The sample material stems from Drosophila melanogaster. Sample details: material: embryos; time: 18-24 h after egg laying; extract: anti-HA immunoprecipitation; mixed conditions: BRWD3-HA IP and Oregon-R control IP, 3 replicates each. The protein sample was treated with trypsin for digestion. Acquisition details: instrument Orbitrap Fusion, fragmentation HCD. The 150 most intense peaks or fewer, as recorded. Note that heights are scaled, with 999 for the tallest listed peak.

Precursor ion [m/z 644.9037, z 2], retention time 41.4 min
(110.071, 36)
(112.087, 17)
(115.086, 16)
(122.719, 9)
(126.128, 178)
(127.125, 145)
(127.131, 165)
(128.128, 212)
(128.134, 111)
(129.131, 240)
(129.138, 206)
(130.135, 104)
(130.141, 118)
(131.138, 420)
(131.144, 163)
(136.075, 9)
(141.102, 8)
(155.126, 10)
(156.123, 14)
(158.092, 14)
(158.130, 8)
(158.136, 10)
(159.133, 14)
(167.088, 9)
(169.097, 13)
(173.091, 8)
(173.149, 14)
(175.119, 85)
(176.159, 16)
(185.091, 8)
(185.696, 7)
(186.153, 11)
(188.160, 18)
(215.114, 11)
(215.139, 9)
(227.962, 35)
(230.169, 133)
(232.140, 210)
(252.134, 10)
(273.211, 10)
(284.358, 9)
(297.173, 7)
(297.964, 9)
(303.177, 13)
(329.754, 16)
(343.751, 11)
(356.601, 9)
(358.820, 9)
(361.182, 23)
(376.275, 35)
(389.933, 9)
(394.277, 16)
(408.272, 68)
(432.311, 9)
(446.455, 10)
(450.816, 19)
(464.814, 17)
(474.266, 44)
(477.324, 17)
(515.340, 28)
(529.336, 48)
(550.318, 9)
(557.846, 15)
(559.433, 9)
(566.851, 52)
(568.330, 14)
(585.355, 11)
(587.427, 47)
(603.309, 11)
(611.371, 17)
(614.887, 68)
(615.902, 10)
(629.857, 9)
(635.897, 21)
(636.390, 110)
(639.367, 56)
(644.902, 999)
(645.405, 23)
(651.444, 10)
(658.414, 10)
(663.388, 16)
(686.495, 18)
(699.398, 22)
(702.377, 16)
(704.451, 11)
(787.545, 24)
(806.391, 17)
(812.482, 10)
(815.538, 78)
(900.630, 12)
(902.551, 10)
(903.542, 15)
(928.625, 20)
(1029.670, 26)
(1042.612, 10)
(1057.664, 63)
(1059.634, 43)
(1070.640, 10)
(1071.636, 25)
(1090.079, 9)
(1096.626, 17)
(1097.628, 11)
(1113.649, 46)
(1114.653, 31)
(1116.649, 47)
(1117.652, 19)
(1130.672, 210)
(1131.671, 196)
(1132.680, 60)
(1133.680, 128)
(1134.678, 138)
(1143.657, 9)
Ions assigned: y1 +R 175.12; y2 +G 232.14; y3 +E 361.18; y4 +I 474.27; y5 +E 603.31; y6 +V 702.38; b1 +[TMT6plex]-K[TMT6plex] 587.43; b2 +V 686.50; b3 +E 815.54; b4 +I 928.63; b4^2 464.81; b5 +E 1057.66; b5^2 529.34; b6^2 +G 557.85; y1-17 158.09; y2-17 215.11; a1 559.43; a3 787.55; a4 900.63; a5 1029.67; parent-18^2 635.90; parent-17^2 636.39; parent^2 644.90; immonium R-17 112.09; intact tag 230.17; tag reporter 126.13; tag reporter 127.13; tag reporter 127.13; tag reporter 128.13; tag reporter 128.13; tag reporter 129.13; tag reporter 129.14; tag reporter 130.14; tag reporter 130.14; tag reporter 131.14; tag reporter 131.14; parent^2 isotope 645.41
Putative peptide: [TMT6plex]-K[TMT6plex]VEIEGR (0.99)
Formula: C51[13C]8H103N13[15N]2O16
Calculated monoisotopic mass: 1287.7916 Da
Precursor error: +0.9 ppm
From protein: Karst, isoform E (kst, A8JNJ6)
Species: Drosophila melanogaster
Order taken from the database: none